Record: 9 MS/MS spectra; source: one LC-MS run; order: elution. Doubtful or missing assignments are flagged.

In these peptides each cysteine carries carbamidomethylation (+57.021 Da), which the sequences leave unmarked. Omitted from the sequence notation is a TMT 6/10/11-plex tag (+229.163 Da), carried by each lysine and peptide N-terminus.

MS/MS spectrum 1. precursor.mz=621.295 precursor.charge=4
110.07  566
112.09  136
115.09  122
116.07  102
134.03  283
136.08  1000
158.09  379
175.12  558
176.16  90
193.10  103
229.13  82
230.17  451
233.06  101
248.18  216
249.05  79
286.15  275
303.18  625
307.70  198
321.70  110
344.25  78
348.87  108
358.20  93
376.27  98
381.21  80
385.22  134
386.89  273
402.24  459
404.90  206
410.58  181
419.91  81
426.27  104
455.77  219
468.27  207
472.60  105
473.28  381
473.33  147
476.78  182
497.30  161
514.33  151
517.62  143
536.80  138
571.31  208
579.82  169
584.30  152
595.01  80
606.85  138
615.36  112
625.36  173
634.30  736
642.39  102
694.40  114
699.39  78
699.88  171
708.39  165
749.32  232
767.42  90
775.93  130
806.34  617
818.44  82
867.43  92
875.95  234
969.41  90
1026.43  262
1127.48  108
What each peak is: y1 +R at 175.12, y3 +GA at 303.18, y4 +V at 402.24, y5 +A at 473.28, b3 +RGA at 514.33, b4 +Q at 642.39, b4^2+ at 321.70, b7^2+ +PGR at 476.78, y1-NH3 at 158.09, y2-NH3 at 229.13, y3-NH3 at 286.15, y4-NH3 at 385.22, b2-NH3 at 426.27, b3-NH3 at 497.30, b4-NH3 at 625.36, b7-NH3^2+ at 468.27, b8-NH3^2+ at 536.80, b9-H3PO4^2+ at 579.82, b12-H3PO4^2+ at 708.39, b14-H3PO4^2+ at 818.44, b15-H3PO4^2+ at 875.95, imm(H) at 110.07, imm(R-NH3) at 112.09, imm(Y) at 136.08, whole tag at 230.17
Hits:
#1 RGAQPGRHS[Phospho]VTGYGDCAVGAR via the M+1 peak (strong)
Backbone bonds with an ion: 7 of 20

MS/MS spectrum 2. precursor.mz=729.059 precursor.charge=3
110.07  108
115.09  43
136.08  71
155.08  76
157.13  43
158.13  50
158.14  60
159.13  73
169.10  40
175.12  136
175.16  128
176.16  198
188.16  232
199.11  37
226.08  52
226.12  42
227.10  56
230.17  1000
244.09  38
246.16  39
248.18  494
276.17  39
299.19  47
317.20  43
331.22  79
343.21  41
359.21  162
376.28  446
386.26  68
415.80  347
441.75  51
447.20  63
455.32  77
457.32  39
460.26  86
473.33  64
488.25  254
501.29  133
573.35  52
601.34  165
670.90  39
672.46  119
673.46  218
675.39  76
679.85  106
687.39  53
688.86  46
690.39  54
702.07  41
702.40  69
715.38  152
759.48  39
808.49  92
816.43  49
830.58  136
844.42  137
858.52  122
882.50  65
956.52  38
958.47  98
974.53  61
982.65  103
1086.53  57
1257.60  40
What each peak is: y1 +K at 376.28, y3 +PK at 830.58, y3^2+ at 415.80, b1 +E at 359.21, b2 +E at 488.25, b3 +L at 601.34, b4 +N at 715.38, b5 +E at 844.42, b6 +N at 958.47, b7 +Q at 1086.53, y4-H3PO4^2+ at 457.32, a1 at 331.22, a2 at 460.26, a3 at 573.35, a4 at 687.39, a5 at 816.43, whole tag at 230.17
Hits:
#1 EELNENQST[Phospho]PKK via the M+1 peak (strong)
#2 EELNENQS[Phospho]TPKK via the M+1 peak (very weak)
Backbone bonds with an ion: 9 of 11

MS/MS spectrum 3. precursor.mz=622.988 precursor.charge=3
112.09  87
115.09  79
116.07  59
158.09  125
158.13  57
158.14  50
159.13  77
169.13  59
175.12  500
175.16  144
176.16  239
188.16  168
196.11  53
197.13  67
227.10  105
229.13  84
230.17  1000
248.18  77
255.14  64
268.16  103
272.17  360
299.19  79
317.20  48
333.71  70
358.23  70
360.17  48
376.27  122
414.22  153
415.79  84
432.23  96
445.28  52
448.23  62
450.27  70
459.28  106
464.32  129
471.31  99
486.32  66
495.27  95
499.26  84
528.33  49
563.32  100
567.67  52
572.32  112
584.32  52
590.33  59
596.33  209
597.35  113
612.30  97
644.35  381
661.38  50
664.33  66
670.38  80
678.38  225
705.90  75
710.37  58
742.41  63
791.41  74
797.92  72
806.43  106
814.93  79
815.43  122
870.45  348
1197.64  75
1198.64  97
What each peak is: y1 +R at 175.12, y4 +AMA at 448.23, y6 +PV at 644.35, y8 +PE at 870.45, y11^2+ +GAK at 678.38, b5^2+ at 499.26, b7^2+ +PE at 612.30, b9^2+ +PV at 710.37, y1-NH3 at 158.09, y2-NH3 at 229.13, y3-NH3 at 360.17, b2-H3PO4 at 414.22, b5-H3PO4^2+ at 450.27, b7-H3PO4^2+ at 563.32, b9-H3PO4^2+ at 661.38, p-H3PO4^3+ at 590.33, internal PVA at 268.16, internal GAK at 486.32, imm(R-NH3) at 112.09, whole tag at 230.17
Hits:
#1 S[Phospho]DGAKPEPVAMAR (moderate)

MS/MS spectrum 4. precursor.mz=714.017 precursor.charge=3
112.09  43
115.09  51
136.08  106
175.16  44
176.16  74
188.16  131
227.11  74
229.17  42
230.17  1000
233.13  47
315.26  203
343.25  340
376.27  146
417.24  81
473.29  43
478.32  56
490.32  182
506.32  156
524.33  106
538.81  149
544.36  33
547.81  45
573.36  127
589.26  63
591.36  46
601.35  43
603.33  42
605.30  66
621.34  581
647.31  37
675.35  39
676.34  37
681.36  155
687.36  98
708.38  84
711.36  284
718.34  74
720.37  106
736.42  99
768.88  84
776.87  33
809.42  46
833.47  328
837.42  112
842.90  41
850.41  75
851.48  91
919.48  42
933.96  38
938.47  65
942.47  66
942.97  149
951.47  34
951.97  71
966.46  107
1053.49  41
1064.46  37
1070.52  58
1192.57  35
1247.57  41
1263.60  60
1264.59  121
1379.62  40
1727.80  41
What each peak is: y1 +K at 376.27, y2 +N at 490.32, y3 +T at 591.36, y5 +PY at 851.48, b1 +L at 343.25, b2 +Y at 506.32, y2-NH3 at 473.29, y3-H2O at 573.36, y4-H2O at 736.42, y5-H2O at 833.47, y5-H2O^2+ at 417.24, y7-H3PO4^2+ at 538.81, y10-H3PO4^2+ at 711.36, a1 at 315.26, a2 at 478.32, imm(R-NH3) at 112.09, imm(Y) at 136.08, whole tag at 230.17
Hits:
#1 LYNSEES[Phospho]RPYTNK via the M+1 peak (weak)
#2 LYNSEESRPYT[Phospho]NK via the M+1 peak (very weak)
#3 LYNS[Phospho]EESRPYTNK via the M+1 peak (very weak)

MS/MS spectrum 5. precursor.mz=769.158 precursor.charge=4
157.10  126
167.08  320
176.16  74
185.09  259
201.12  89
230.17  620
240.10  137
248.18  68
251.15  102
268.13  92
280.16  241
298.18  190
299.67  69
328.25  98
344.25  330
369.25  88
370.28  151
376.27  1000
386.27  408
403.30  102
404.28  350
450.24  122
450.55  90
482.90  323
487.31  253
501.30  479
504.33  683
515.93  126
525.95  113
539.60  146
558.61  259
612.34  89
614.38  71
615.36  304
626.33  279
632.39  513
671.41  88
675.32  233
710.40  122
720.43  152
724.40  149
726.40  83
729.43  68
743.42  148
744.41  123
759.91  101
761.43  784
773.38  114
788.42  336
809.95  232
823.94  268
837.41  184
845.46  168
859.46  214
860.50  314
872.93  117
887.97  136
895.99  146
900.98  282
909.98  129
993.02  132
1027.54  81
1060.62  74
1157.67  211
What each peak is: y1 +K at 376.27, y2 +Q at 504.33, y3 +Q at 632.39, y4 +E at 761.43, y5 +V at 860.50, y7 +SL at 1060.62, y8 +P at 1157.67, b1 +R at 386.27, b2 +N[Deamidated] at 501.30, b2^2+ at 251.15, y3-H2O at 614.38, y3-NH3 at 615.36, y4-H2O at 743.42, y4-NH3 at 744.41, b9-H2O^2+ at 626.33, b11-H2O^2+ at 724.40, b12-H2O^2+ at 759.91, b13-H2O^2+ at 788.42, b14-H2O^2+ at 823.94, b15-H2O^2+ at 859.46, b16-H3PO4^2+ at 909.98, internal PS-CO at 157.10, internal PS-H2O at 167.08, internal PS at 185.09, internal SL at 201.12, internal PSL-H2O at 280.16, internal PSL at 298.18, whole tag at 230.17
Hits:
#1 RN[Deamidated]SVERPAEPVAGAAT[Phospho]PSLVEQQK (strong)
Backbone bonds with an ion: 9 of 23

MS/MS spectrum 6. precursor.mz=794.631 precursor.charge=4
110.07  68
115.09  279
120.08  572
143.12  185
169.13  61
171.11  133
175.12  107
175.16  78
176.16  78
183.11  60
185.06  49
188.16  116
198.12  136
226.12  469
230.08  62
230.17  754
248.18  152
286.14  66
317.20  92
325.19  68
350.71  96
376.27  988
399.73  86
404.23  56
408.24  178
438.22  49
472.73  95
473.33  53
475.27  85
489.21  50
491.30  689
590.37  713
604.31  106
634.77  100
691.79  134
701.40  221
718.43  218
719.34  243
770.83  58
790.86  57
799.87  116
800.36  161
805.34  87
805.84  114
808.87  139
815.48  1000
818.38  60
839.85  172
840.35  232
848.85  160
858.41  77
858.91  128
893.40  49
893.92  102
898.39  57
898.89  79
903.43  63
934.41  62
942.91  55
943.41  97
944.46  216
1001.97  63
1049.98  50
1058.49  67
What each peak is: y1 +K at 376.27, y2 +D at 491.30, y3 +V at 590.37, y4 +Q at 718.43, y5 +P at 815.48, y5^2+ at 408.24, b1 +S at 317.20, b2 +S at 404.23, b3 +A at 475.27, b4 +E at 604.31, b5 +D at 719.34, b6^2+ +R at 438.22, b9^2+ +S[Phospho]PE at 634.77, b10^2+ +N at 691.79, b12^2+ +TG at 770.83, b16^2+ at 942.91, y4-NH3 at 701.40, y4-H2O^2+ at 350.71, y5-NH3^2+ at 399.73, b6-NH3 at 858.41, b7-H3PO4 at 944.46, b7-H3PO4^2+ at 472.73, b13-H2O^2+ at 805.34, b14-H3PO4^2+ at 808.87, b14-H2O^2+ at 848.85, b15-H2O^2+ at 898.39, b16-H3PO4^2+ at 893.92, internal VA-CO at 143.12, internal VA at 171.11, internal PQ-CO at 198.12, internal PQ at 226.12, internal DN at 230.08, internal AVD at 286.14, internal PQV at 325.19, imm(F) at 120.08, whole tag at 230.17, b13-H2O^2+ iso1 at 805.84, b15-H2O^2+ iso1 at 898.89, b16^2+ iso1 at 943.41
Hits:
#1 SSAEDRS[Phospho]PENTGSSVAVDNFPQVDK via the M+1 peak (moderate)
#2 SSAEDRS[Phospho]PENTGSSVAVDN[Deamidated]FPQVDK (very weak)

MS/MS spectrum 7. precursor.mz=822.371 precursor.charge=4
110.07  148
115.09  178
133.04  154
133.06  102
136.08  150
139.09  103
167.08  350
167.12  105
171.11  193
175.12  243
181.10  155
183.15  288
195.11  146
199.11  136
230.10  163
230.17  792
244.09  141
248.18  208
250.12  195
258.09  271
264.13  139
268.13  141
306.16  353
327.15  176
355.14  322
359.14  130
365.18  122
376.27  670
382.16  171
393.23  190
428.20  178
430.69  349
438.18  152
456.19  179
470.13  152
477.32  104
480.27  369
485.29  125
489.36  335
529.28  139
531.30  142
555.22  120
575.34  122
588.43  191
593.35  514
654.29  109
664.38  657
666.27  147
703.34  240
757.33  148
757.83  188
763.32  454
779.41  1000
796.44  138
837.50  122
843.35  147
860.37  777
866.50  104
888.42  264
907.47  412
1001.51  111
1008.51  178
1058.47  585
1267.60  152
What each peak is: y1 +R at 175.12, y2 +M at 306.16, y5 +CAE at 666.27, y6 +P at 763.32, y6^2+ at 382.16, y7 +P at 860.37, y7^2+ at 430.69, y9 +PT at 1058.47, y13^2+ at 757.33, b1 +Y at 393.23, b2 +S at 480.27, b3 +L at 593.35, b4 +A at 664.38, b5 +D at 779.41, b6 +Q at 907.47, b7 +T at 1008.51, b10 +SGD at 1267.60, y7-NH3 at 843.35, b3-H2O at 575.34, internal PP-CO at 167.12, internal TP-CO at 171.11, internal TP-H2O at 181.10, internal PP at 195.11, internal TP at 199.11, internal PC-CO at 230.10, internal DQ at 244.09, internal PC at 258.09, internal PPC at 355.14, internal PCT at 359.14, internal PPCT at 456.19, internal PPCAE at 555.22, internal PPCTPT at 654.29, imm(C(cam)) at 133.04, imm(Y) at 136.08, whole tag at 230.17, y13^2+ iso1 at 757.83
Hits:
#1 YSLADQTSGDQS[Phospho]PLPPCTPTPPCAEMR via the M+1 peak (strong)
#2 YSLADQTSGDQSPLPPCT[Phospho]PTPPCAEMR via the M+1 peak (very weak)
Backbone bonds with an ion: 15 of 26

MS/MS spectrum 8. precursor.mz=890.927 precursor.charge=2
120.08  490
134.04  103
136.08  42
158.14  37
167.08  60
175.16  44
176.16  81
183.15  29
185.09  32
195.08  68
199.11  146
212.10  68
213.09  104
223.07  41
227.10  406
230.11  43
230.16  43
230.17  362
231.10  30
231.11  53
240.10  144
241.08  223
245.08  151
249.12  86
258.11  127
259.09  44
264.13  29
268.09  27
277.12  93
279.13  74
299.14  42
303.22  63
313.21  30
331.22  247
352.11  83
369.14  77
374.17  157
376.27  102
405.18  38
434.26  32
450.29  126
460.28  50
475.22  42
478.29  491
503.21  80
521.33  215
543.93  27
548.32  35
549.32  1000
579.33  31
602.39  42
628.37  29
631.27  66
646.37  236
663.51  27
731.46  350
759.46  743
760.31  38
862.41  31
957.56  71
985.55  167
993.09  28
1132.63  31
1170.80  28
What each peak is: y1 +D at 134.04, b1 +T at 331.22, b2 +F at 478.29, b3 +A at 549.32, b4 +P at 646.37, b5 +L at 759.46, b7 +PE at 985.55, b8 +F at 1132.63, y2-H2O at 245.08, b2-H2O at 460.28, b4-H2O at 628.37, a1 at 303.22, a2 at 450.29, a3 at 521.33, a5 at 731.46, a7 at 957.56, internal PE-CO at 199.11, internal PE at 227.10, internal EQ-CO at 230.11, internal EE-CO at 231.10, internal EQ-H2O at 240.10, internal EE-H2O at 241.08, internal EF-CO at 249.12, internal EQ at 258.11, internal EE at 259.09, internal EF at 277.12, internal PEF at 374.17, internal FEQ at 405.18, internal PEFE at 503.21, internal PEFEQ at 631.27, internal PEFEQE at 760.31, imm(F) at 120.08, whole tag at 230.17
Hits:
#1 TFAPLPEFEQEED (very strong)
Backbone bonds with an ion: 8 of 12

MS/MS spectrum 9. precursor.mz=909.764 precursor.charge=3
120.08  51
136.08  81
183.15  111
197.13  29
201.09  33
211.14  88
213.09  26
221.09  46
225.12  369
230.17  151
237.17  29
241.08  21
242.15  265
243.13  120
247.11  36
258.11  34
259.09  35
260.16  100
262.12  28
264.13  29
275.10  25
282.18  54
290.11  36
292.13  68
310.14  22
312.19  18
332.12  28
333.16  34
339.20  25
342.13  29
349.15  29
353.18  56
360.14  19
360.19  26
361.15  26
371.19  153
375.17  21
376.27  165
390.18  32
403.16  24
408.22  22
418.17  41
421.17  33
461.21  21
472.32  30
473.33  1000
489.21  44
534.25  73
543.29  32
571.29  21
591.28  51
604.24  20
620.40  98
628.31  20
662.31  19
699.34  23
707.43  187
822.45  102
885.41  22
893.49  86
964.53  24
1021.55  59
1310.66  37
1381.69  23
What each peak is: -
Hits: unknown

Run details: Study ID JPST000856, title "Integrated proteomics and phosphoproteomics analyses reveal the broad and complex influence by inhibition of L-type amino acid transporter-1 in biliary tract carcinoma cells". The sample analysed here came from Homo sapiens. Conditions of this sample: strain: KKU-213; material: biliary tract cancer cells; extract: IMAC phosphopeptide enrichment. For digestion, trypsin was used. Tandem mass spectra were obtained on Q Exactive.